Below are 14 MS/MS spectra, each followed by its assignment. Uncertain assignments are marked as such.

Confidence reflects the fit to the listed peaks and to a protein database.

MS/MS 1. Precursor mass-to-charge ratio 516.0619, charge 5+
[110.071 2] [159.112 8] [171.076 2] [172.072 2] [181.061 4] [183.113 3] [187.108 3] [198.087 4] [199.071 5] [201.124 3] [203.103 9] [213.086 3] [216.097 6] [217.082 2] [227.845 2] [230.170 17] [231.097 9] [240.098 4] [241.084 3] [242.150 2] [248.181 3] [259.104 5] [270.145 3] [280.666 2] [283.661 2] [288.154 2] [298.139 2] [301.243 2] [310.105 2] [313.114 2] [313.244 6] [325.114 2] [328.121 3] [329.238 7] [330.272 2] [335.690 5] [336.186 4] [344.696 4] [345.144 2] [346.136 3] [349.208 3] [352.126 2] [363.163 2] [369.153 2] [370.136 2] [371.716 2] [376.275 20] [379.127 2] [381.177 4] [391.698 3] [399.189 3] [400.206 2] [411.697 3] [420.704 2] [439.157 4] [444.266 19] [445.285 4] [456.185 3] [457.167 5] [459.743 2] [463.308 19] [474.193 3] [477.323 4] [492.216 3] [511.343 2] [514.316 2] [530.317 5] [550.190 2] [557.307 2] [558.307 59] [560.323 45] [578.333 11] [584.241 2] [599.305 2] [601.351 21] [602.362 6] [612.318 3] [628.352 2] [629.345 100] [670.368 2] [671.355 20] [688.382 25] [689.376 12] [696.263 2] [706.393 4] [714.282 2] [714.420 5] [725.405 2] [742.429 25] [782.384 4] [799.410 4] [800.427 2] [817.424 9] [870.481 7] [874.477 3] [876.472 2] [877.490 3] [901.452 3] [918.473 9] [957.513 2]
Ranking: no reliable match

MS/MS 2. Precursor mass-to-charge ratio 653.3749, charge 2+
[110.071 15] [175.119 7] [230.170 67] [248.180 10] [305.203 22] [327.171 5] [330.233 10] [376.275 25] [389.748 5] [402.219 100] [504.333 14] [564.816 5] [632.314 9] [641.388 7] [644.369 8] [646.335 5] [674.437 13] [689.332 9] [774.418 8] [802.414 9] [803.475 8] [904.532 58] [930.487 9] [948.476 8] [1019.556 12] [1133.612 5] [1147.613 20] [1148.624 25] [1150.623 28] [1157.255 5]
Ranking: {"(+229.16)-GN(+0.98)TEGLQK(+229.16)": "99%"}
Calculated mass: 1304.7342 Da
Precursor error: +0.8 ppm
Explained intensity: 66%
Bond coverage: 7 of 7
Residues whose order the peaks leave open: none
Identified fragments: 376.275 y1, 504.333 y2, 674.437 y4, 803.475 y5, 904.532 y6, 1019.556 y7, 402.219 b2, 632.314 b4, 689.332 b5, 802.414 b6, 930.487 b7, 774.418 a6, 644.369 p-H2O++, 230.170 intact tag

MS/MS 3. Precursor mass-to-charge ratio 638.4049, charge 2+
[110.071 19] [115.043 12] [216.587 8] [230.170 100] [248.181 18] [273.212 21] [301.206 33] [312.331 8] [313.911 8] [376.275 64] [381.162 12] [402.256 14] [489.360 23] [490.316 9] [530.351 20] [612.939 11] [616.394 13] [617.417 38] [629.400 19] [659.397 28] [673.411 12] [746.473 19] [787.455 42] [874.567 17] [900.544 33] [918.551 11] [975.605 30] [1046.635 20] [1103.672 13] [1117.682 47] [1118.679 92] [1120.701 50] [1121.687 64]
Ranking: {"ATK(+229.16)EQLK(+229.16)": "90%"}
Calculated mass: 1274.7964 Da
Precursor error: -0.9 ppm
Explained intensity: 42%
Bond coverage: 4 of 6
Residues whose order the peaks leave open: A1-K3
Identified fragments: 376.275 y1, 489.360 y2, 617.417 y3, 746.473 y4, 530.351 b3, 659.397 b4, 787.455 b5, 900.544 b6, 629.400 p-H2O++, 230.170 intact tag

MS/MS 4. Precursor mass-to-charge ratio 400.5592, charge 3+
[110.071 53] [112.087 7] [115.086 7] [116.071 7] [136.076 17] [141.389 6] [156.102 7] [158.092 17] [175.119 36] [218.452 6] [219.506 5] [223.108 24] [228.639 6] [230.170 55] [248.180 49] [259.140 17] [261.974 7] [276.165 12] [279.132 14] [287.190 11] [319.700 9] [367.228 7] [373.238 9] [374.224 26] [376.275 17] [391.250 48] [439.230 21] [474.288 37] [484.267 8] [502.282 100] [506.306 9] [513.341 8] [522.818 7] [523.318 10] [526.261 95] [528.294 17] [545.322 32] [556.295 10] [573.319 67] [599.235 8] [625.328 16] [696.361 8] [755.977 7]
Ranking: {"(+229.16)-GSQAVSYTR selected as M+2": "90%"}
Calculated mass: 1196.6352 Da
Explained intensity: 63%
Bond coverage: 8 of 8
Residues whose order the peaks leave open: none
Identified fragments: 175.119 y1, 276.165 y2, 439.230 y3, 526.261 y4, 625.328 y5, 696.361 y6, 287.190 b1, 374.224 b2, 502.282 b3, 573.319 b4, 158.092 y1-NH3, 259.140 y2-NH3, 484.267 b3-H2O, 556.295 b4-NH3, 474.288 a3, 545.322 a4, 112.087 immonium R-NH3, 136.076 immonium Y, 230.170 intact tag

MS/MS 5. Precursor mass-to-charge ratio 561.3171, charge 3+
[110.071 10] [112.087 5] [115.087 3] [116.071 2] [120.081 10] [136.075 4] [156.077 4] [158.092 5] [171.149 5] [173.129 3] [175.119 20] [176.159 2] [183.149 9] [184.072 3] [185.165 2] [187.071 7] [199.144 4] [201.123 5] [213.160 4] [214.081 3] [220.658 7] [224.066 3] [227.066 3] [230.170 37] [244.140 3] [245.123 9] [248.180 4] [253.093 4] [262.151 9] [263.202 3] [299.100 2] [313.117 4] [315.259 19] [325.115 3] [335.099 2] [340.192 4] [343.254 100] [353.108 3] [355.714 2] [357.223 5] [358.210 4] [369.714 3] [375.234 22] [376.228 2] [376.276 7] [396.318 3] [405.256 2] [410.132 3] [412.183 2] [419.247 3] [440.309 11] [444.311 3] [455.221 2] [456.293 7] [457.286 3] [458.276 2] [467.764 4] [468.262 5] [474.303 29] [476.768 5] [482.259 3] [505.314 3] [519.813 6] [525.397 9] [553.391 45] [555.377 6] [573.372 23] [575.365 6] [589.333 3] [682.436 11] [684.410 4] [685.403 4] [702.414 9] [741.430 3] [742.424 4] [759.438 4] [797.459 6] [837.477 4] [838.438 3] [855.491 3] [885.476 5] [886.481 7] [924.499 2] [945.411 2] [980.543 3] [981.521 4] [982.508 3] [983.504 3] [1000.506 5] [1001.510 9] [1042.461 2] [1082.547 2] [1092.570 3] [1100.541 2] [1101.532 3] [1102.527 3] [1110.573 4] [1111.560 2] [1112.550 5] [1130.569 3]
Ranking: {"(+229.16)-IPIEDGS(-18.01)GEVVLSR": "85%"}
Calculated mass: 1680.9249 Da
Precursor error: +2.7 ppm
Explained intensity: 65%
Bond coverage: 12 of 13
Residues whose order the peaks leave open: G6-S7
Identified fragments: 175.119 y1, 262.151 y2, 375.234 y3, 474.303 y4, 573.372 y5, 702.414 y6, 759.438 y7, 885.476 y9, 1000.506 y10, 343.254 b1, 440.309 b2, 553.391 b3, 682.436 b4, 797.459 b5, 158.092 y1-NH3, 244.140 y2-H2O, 245.123 y2-NH3, 357.223 y3-H2O, 358.210 y3-NH3, 456.293 y4-H2O, 684.410 y6-H2O, 741.430 y7-H2O, 315.259 a1, 525.397 a3, 171.149 int. VV-CO, 173.129 int. LS-CO, 184.072 int. GS(-18.01)G, 185.165 int. VL-CO, 187.071 int. GE, 199.144 int. VV, 201.123 int. LS, 213.160 int. VL, 299.100 int. DGS(-18.01)G, 313.117 int. GS(-18.01)GE, 112.087 immonium R-NH3, 230.170 intact tag

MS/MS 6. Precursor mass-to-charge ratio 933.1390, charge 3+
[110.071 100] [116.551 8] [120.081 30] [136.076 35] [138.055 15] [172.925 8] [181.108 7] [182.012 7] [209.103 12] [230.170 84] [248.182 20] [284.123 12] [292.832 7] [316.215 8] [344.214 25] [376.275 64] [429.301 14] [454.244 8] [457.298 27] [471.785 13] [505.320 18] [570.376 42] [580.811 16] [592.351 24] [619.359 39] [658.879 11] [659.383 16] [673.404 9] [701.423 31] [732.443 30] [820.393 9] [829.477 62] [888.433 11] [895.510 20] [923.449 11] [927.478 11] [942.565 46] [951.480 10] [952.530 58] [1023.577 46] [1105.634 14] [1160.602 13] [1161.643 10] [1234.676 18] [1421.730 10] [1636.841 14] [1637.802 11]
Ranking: {"(+229.16)-NILMQLYEAN(+0.98)SEHAGYLNEK(+229.16) selected as M+1": "30%"}
Identified fragments: 376.275 y1, 505.320 y2, 619.359 y3, 732.443 y4, 895.510 y5, 952.530 y6, 1023.577 y7, 580.811 y8++, 344.214 b1, 457.298 b2, 570.376 b3, 701.423 b4, 829.477 b5, 942.565 b6, 1105.634 b7, 1234.676 b8, 1636.841 b12, 951.480 b15++, 316.215 a1, 429.301 a2, 181.108 int. HA-CO, 209.103 int. HA, 110.071 immonium H, 136.076 immonium Y, 230.170 intact tag

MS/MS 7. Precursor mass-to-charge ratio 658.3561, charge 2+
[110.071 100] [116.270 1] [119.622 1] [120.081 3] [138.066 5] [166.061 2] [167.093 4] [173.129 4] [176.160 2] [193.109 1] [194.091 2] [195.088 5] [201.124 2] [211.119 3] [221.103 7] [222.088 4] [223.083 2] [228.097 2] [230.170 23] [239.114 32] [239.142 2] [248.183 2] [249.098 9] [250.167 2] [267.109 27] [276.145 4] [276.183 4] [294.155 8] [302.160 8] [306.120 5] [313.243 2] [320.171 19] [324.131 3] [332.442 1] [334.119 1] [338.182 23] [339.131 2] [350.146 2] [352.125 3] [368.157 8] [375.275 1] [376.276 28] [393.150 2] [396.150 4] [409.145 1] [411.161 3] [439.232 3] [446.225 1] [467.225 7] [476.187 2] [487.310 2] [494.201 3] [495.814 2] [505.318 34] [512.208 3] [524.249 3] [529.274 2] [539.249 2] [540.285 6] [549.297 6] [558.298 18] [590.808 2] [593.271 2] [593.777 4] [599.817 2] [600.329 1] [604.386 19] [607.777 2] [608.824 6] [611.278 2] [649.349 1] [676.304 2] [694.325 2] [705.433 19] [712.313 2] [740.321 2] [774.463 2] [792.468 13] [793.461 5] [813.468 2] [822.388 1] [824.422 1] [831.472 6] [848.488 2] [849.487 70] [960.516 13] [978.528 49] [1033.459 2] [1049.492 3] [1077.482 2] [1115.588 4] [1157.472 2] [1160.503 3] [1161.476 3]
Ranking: {"VTHEGSTVEK(+229.16)": "99%"}
Calculated mass: 1314.6982 Da
Precursor error: -0.4 ppm
Explained intensity: 80%
Bond coverage: 9 of 9
Residues whose order the peaks leave open: none
Identified fragments: 376.276 y1, 505.318 y2, 604.386 y3, 705.433 y4, 792.468 y5, 849.487 y6, 978.528 y7, 1115.588 y8, 558.298 y8++, 608.824 y9++, 201.124 b2, 338.182 b3, 467.225 b4, 524.249 b5, 611.278 b6, 487.310 y2-H2O, 831.472 y6-H2O, 960.516 y7-H2O, 549.297 y8-H2O++, 599.817 y9-H2O++, 320.171 b3-H2O, 593.271 b6-H2O, 173.129 a2, 439.232 a4, 649.349 p-H2O++, 211.119 int. TH-CO, 221.103 int. TH-H2O, 239.114 int. TH, 249.098 int. HE-H2O, 267.109 int. HE, 306.120 int. HEG-H2O, 324.131 int. HEG, 350.146 int. THE-H2O, 368.157 int. THE, 411.161 int. HEGS, 110.071 immonium H, 230.170 intact tag

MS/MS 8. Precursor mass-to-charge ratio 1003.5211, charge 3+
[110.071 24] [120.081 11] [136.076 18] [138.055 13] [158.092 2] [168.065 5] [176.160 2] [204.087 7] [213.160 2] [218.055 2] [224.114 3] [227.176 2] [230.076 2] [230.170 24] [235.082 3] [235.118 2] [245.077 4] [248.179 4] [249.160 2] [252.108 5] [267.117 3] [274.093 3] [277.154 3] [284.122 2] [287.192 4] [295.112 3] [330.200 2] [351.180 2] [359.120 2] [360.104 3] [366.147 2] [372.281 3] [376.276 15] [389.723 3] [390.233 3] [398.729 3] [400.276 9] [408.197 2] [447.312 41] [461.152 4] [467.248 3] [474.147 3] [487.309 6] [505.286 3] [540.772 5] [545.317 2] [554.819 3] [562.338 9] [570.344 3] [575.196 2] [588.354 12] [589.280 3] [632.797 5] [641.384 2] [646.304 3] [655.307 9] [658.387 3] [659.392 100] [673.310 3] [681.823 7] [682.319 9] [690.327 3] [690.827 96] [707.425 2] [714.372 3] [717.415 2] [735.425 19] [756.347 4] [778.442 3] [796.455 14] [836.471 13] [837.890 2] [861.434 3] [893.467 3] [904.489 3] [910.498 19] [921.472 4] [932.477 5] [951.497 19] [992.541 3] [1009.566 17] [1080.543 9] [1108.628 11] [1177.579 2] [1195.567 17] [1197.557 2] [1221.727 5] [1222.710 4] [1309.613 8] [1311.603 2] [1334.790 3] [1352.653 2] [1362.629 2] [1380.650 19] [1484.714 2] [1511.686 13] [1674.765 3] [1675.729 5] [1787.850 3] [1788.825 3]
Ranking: {"(+229.16)-GISTFTDEDNAMYLLVVNHPDAK(+229.16)": "99%"}
Calculated mass: 3007.5367 Da
Precursor error: +1.6 ppm
Explained intensity: 70%
Bond coverage: 22 of 22
Residues whose order the peaks leave open: none
Identified fragments: 376.276 y1, 447.312 y2, 562.338 y3, 659.392 y4, 330.200 y4++, 796.455 y5, 398.729 y5++, 910.498 y6, 1009.566 y7, 505.286 y7++, 1108.628 y8, 554.819 y8++, 1221.727 y9, 1334.790 y10, 287.192 b1, 400.276 b2, 487.309 b3, 588.354 b4, 735.425 b5, 836.471 b6, 951.497 b7, 1080.543 b8, 1195.567 b9, 1309.613 b10, 1380.650 b11, 1511.686 b12, 1674.765 b13, 1787.850 b14, 545.317 y3-NH3, 641.384 y4-H2O, 778.442 y5-H2O, 389.723 y5-H2O++, 893.467 y6-NH3, 992.541 y7-NH3, 570.344 b4-H2O, 717.415 b5-H2O, 1362.629 b11-H2O, 372.281 a2, 707.425 a5, 1352.653 a11, 213.160 int. LV, 224.114 int. NH-CO, 227.176 int. LL, 230.076 int. DN, 235.118 int. HP, 245.077 int. DE, 249.160 int. YL-CO, 252.108 int. NH, 267.117 int. MY-CO, 277.154 int. YL, 284.122 int. PDA, 295.112 int. MY, 351.180 int. VNH, 359.120 int. EDN, 360.104 int. DED, 366.147 int. AMY, 408.197 int. MYL, 461.152 int. TDED, 474.147 int. DEDN, 110.071 immonium H, 120.081 immonium F, 136.076 immonium Y, 230.170 intact tag

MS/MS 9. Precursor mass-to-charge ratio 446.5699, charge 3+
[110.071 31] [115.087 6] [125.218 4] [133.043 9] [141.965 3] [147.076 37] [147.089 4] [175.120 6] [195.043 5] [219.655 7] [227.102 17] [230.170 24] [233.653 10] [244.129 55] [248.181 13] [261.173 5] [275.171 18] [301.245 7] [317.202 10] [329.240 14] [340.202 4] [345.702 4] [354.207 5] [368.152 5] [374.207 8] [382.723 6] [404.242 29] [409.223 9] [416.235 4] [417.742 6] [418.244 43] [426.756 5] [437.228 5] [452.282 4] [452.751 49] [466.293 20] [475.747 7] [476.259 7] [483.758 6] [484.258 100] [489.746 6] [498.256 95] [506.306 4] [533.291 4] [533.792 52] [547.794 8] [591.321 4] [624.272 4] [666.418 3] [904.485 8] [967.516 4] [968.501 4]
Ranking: {"(+229.16)-SRPHGAC(+57.02)VPQ": "99%"}
Calculated mass: 1336.6873 Da
Precursor error: +0.4 ppm
Explained intensity: 44%
Bond coverage: 7 of 9
Residues whose order the peaks leave open: R2-H4
Identified fragments: 147.076 y1, 244.129 y2, 317.202 b1, 354.207 b4++, 382.723 b5++, 418.244 b6++, 498.256 b7++, 547.794 b8++, 227.102 y2-NH3, 345.702 b4-NH3++, 374.207 b5-NH3++, 489.746 b7-NH3++, 110.071 immonium H, 133.043 immonium C(cam), 230.170 intact tag

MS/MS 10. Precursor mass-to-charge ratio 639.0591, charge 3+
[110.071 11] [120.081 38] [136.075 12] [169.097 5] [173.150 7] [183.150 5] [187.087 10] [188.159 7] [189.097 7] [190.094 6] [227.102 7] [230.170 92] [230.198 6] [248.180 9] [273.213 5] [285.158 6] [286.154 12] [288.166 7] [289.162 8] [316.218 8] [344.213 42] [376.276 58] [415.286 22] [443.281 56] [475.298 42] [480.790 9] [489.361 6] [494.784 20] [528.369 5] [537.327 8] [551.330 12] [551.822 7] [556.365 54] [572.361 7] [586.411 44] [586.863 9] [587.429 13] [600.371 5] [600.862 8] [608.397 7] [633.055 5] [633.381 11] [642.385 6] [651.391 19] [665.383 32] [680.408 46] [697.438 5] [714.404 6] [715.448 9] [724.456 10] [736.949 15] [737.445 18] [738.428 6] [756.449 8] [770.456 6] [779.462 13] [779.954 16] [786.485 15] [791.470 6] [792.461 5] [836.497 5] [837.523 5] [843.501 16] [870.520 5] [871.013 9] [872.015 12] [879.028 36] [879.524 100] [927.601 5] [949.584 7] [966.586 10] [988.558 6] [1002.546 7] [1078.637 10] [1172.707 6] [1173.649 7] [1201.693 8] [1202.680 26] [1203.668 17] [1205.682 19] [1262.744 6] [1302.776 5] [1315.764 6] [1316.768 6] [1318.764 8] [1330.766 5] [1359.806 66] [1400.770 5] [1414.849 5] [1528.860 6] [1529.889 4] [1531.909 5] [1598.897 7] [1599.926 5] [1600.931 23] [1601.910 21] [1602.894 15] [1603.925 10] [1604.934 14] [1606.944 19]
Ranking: no reliable match

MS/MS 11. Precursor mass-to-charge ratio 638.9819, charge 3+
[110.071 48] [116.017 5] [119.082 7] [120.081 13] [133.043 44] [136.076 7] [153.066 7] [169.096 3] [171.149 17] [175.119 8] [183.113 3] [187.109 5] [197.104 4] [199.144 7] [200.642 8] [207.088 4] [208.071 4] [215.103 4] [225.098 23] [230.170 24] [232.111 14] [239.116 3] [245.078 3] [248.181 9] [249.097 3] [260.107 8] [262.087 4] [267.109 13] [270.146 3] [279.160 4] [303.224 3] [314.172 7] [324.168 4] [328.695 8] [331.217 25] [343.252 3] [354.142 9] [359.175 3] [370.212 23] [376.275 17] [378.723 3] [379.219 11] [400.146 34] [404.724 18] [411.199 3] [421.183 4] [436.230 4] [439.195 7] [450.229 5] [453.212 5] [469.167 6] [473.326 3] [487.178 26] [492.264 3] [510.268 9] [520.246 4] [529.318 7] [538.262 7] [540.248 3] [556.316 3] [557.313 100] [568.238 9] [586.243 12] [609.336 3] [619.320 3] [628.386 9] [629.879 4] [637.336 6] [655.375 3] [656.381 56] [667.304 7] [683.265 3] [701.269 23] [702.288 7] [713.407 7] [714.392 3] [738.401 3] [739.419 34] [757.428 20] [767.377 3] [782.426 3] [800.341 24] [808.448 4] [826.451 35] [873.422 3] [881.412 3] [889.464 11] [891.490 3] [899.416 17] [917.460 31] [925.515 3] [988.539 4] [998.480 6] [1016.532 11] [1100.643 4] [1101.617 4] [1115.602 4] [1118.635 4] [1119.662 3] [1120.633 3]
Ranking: {"(+229.16)-TPEVTC(+57.02)VVVDVSHED": "99%"}
Calculated mass: 1913.9243 Da
Precursor error: -0.2 ppm
Explained intensity: 69%
Bond coverage: 11 of 14
Residues whose order the peaks leave open: P2-E3, H13-D15
Identified fragments: 400.146 y3, 487.178 y4, 586.243 y5, 701.269 y6, 800.341 y7, 899.416 y8, 998.480 y9, 331.217 b1, 557.313 b3, 656.381 b4, 757.428 b5, 917.460 b6, 1016.532 b7, 1115.602 b8, 245.078 y2-H2O, 469.167 y4-H2O, 568.238 y5-H2O, 683.265 y6-H2O, 739.419 b5-H2O, 303.224 a1, 529.318 a3, 628.386 a4, 889.464 a6, 988.539 a7, 169.096 int. VS-H2O, 171.149 int. VV-CO, 187.109 int. VS, 197.104 int. SH-CO, 199.144 int. VV, 207.088 int. SH-H2O, 215.103 int. VD, 225.098 int. SH, 232.111 int. C(+57.02)V-CO, 239.116 int. HE-CO, 249.097 int. HE-H2O, 260.107 int. C(+57.02)V, 262.087 int. TC(+57.02), 267.109 int. HE, 314.172 int. VVD, 324.168 int. VSH, 354.142 int. SHE, 359.175 int. C(+57.02)VV, 439.195 int. DVSH, 453.212 int. VSHE, 110.071 immonium H, 133.043 immonium C(cam), 230.170 intact tag

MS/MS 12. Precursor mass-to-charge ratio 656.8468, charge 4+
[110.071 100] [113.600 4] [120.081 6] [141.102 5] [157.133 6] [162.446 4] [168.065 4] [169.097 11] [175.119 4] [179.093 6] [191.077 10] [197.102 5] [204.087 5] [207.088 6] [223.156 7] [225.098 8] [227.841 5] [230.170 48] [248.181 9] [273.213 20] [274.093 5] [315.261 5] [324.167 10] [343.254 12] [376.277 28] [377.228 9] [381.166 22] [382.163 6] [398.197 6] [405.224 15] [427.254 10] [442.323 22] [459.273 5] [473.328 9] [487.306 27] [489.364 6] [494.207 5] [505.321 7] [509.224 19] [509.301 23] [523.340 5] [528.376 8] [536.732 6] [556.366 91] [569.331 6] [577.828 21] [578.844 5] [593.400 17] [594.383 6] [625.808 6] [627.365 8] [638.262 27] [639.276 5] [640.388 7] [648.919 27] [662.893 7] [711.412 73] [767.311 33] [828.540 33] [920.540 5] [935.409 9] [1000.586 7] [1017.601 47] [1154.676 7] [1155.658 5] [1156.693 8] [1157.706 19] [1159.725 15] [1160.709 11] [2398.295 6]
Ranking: {"(+229.16)-C(+47.98)QEEVSHIPAVHPGSFRPK(+229.16)": "90%"}
Calculated mass: 2623.3583 Da
Precursor error: -0.1 ppm
Explained intensity: 54%
Bond coverage: 12 of 18
Residues whose order the peaks leave open: V5-I8, G14-R17
Identified fragments: 376.277 y1, 473.328 y2, 920.540 y6, 1017.601 y7, 509.301 y7++, 1154.676 y8, 577.828 y8++, 627.365 y9++, 662.893 y10++, 711.412 y11++, 381.166 b1, 509.224 b2, 638.262 b3, 767.311 b4, 1000.586 y7-NH3, 569.331 y8-NH3++, 935.409 b6-H2O, 536.732 b7-H2O++, 141.102 int. PA-CO, 169.097 int. PA, 197.102 int. SH-CO, 207.088 int. SH-H2O, 225.098 int. SH, 324.167 int. VSH, 405.224 int. PAVH, 110.071 immonium H, 120.081 immonium F, 230.170 intact tag

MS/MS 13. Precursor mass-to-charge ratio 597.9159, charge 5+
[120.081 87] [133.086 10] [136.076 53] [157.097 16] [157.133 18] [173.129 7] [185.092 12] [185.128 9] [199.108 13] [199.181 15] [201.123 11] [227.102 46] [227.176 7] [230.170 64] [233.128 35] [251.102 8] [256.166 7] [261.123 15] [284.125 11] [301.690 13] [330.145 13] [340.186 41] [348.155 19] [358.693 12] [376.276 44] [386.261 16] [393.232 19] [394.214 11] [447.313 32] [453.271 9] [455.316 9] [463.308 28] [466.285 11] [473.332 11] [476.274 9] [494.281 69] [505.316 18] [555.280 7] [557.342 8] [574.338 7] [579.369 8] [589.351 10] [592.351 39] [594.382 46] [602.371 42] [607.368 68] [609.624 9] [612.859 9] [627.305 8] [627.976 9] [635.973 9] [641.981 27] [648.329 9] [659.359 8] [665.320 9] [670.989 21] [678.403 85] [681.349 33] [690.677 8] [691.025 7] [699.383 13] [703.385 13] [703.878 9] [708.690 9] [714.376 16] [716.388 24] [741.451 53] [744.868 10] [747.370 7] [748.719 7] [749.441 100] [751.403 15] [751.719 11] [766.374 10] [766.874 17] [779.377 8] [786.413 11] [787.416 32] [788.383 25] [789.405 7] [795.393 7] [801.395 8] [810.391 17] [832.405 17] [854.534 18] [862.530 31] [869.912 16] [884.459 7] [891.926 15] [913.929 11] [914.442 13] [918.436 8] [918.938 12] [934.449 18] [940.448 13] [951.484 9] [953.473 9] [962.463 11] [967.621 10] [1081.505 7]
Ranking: unidentified

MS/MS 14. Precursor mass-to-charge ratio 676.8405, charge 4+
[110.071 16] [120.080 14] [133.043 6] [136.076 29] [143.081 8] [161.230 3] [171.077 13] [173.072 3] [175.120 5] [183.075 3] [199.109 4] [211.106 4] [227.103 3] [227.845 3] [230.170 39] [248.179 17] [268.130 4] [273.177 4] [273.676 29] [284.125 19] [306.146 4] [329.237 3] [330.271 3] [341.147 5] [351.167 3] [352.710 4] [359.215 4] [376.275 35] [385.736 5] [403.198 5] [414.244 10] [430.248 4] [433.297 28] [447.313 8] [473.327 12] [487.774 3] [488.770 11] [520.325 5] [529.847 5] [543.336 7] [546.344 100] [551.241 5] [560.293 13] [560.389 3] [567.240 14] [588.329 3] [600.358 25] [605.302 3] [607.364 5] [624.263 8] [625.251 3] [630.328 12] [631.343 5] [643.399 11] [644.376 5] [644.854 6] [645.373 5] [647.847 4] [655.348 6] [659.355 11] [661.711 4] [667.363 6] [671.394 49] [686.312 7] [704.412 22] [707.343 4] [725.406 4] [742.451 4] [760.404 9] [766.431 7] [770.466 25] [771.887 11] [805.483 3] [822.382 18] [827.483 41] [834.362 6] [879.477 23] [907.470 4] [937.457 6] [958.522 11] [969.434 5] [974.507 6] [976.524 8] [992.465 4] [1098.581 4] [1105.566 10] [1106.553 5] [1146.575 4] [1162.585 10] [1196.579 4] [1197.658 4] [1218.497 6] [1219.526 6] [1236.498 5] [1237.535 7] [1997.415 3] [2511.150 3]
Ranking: {"(+229.16)-EALGAVGMM(+15.99)GP(+15.99)P(+15.99)GP(+15.99)P(+15.99)GPP(+15.99)GYP(+15.99)GK(+229.16)": "40%", "(+229.16)-EALGAVGM(+15.99)MGP(+15.99)P(+15.99)GP(+15.99)P(+15.99)GPP(+15.99)GYP(+15.99)GK(+229.16)": "35%"}
Too few site-determining ions to place the modification firmly.
Identified fragments (top candidate): 376.275 y1, 433.297 y2, 546.344 y3, 273.676 y3++, 766.431 y5, 879.477 y6, 976.524 y7, 488.770 y7++, 630.328 y10++, 771.887 y13++, 359.215 b1, 430.248 b2, 543.336 b3, 600.358 b4, 671.394 b5, 770.466 b6, 827.483 b7, 958.522 b8, 1105.566 b9, 1162.585 b10, 1098.581 b10-CH4SO, 643.399 a5, 143.081 int. GP(+15.99)-CO, 171.077 int. GP(+15.99), 199.109 int. P(+15.99)P(+15.99)-CO, 211.106 int. PP(+15.99), 227.103 int. P(+15.99)P(+15.99), 268.130 int. P(+15.99)GP, 284.125 int. GP(+15.99)P(+15.99), 341.147 int. GP(+15.99)P(+15.99)G, 567.240 int. P(+15.99)P(+15.99)GP(+15.99)P(+15.99)G, 136.076 immonium Y, 230.170 intact tag

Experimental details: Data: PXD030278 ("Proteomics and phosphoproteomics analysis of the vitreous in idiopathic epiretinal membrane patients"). Taxonomy: Homo sapiens. The proteins underwent trypsin digestion. For these measurements the instrument was Orbitrap Exploris 480 and fragmentation was done by HCD.